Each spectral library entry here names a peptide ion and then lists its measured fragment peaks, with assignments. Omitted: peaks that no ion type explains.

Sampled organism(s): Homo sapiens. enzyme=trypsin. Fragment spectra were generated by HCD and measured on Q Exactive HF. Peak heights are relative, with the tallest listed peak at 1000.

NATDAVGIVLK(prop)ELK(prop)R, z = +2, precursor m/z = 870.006
143.1186: 52 internal AV-CO; 158.0929: 108 a2+; 171.1133: 45 internal AV
175.1199: 228 y1+; 186.0883: 150 b2+; 287.1374: 56 b3+
288.1198: 100 internal ATD; 298.2143: 53 internal LK(prop); 359.2422: 70 y2+
402.1630: 82 b4+; 455.1906: 77 b5-H2O+; 456.1773: 114 b5-NH3+
472.3264: 62 y3+; 473.1971: 128 b5+; 601.3703: 145 y4+
612.2674: 50 b7-NH3+; 629.2934: 63 b7+; 785.4907: 207 y5+
898.5743: 295 y6+; 997.6452: 487 y7+; 1110.7395: 174 y8+
1167.7498: 1000 y9+; 1266.8231: 255 y10+; 1337.8605: 109 y11+
1452.8719: 125 y12+; 1553.9364: 94 y13+
Reliability: highly likely